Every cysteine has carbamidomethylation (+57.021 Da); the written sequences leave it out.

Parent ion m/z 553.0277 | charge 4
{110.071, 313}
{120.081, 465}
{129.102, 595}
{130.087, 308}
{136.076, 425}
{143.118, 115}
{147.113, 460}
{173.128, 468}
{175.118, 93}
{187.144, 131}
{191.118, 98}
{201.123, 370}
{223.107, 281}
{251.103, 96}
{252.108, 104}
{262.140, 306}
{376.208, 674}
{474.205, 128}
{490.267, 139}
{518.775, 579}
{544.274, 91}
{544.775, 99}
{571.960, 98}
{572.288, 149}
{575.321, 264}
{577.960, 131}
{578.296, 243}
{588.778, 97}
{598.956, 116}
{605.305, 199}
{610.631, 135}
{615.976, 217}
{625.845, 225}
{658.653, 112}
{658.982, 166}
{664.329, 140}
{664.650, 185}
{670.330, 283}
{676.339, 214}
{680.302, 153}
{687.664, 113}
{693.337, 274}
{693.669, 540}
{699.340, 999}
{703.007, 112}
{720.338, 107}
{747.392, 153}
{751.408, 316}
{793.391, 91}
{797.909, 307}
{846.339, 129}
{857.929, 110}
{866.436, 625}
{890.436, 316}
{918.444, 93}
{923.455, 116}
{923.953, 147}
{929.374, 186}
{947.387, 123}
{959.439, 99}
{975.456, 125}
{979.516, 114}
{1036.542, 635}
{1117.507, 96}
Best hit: LSYNHTNETLGLDSRFVDK
ID confidence: 99%
Modifications: none
Elemental formula: C96H149N27O33
Error: +0.3 ppm
Matched intensity: 68%
Bonds covered: 14 of 18
Precursor neutral mass: 2208.082 Da
Fragment ions:
{110.071, 313} Imm-H
{120.081, 465} Imm-F
{129.102, 595} y1-H2O
{130.087, 308} y1-NH3
{136.076, 425} Imm-Y
{143.118, 115} ?
{147.113, 460} y1
{173.128, 468} a2
{175.118, 93} ?
{187.144, 131} ?
{191.118, 98} ?
{201.123, 370} b2
{223.107, 281} internal SY-CO
{251.103, 96} internal SY
{252.108, 104} internal NH
{262.140, 306} y2
{376.208, 674} y6++
{474.205, 128} ?
{490.267, 139} y8++
{518.775, 579} y9++
{544.274, 91} ?
{544.775, 99} ?
{571.960, 98} ?
{572.288, 149} ?
{575.321, 264} y10++
{577.960, 131} y15+++
{578.296, 243} y15+++ iso1
{588.778, 97} ?
{598.956, 116} ?
{605.305, 199} ?
{610.631, 135} ?
{615.976, 217} y16+++
{625.845, 225} y11++
{658.653, 112} ?
{658.982, 166} ?
{664.329, 140} ?
{664.650, 185} ?
{670.330, 283} y17+++
{676.339, 214} ?
{680.302, 153} ?
{687.664, 113} ?
{693.337, 274} ?
{693.669, 540} ?
{699.340, 999} y18+++
{703.007, 112} ?
{720.338, 107} ?
{747.392, 153} y13++
{751.408, 316} y6
{793.391, 91} ?
{797.909, 307} y14++
{846.339, 129} ?
{857.929, 110} y15-NH3++
{866.436, 625} y7
{890.436, 316} ?
{918.444, 93} ?
{923.455, 116} y16++
{923.953, 147} y16++ iso1
{929.374, 186} ?
{947.387, 123} ?
{959.439, 99} ?
{975.456, 125} ?
{979.516, 114} y8
{1036.542, 635} y9
{1117.507, 96} ?

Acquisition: Recorded for this sample: run type: standard. Fragmentation: HCD. Sample: chemically synthesised peptides.